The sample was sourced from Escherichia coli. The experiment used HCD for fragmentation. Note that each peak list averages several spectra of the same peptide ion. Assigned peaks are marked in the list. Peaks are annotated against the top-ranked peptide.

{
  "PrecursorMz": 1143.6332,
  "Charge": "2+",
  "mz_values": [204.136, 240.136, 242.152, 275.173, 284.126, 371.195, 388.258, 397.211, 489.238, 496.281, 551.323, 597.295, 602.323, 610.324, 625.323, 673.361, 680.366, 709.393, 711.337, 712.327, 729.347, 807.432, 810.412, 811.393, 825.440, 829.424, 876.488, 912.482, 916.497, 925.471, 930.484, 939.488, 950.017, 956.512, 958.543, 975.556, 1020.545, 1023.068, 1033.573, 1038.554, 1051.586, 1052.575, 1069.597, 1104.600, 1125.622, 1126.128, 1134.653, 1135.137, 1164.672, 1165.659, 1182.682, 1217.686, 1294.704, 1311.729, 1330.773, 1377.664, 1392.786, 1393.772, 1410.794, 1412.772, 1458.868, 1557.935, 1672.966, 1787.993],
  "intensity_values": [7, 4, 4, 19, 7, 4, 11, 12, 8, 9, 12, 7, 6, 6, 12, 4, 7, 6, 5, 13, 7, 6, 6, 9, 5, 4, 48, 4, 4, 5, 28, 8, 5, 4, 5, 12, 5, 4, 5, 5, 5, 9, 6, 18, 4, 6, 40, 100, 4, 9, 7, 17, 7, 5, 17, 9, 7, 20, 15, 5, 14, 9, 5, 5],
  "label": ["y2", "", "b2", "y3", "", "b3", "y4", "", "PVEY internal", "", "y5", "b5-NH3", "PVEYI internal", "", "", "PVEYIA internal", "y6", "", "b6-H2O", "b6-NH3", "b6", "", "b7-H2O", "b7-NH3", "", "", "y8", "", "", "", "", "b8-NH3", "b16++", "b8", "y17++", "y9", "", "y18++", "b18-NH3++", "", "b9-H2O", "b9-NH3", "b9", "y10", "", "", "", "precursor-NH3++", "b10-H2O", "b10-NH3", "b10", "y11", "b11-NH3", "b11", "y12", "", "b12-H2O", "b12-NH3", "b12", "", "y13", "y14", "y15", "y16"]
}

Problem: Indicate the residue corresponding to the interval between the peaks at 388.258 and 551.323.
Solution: The peaks are 163.065 apart, matching tyrosine (Y) with residue mass 163.063.

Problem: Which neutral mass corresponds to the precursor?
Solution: A neutral mass of 2285.252 Da follows from (m/z − 1.00728) × 2.

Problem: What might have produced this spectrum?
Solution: QLEKDDVKLIEVPVEYIAGK
How sure: confident

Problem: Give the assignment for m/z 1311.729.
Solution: It is b11 at m/z 1311.729: the first 11 residues (QLEKDDVKLIE), charge 1+.

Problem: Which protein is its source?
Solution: DNA-directed RNA polymerase subunit beta (rpoB, P0A8V2), residues 276 to 295.

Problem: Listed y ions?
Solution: y2, y3, y4, y5, y6, y8, y9, y10, y11, y12, y13, y14, y15, y16, y17 and y18.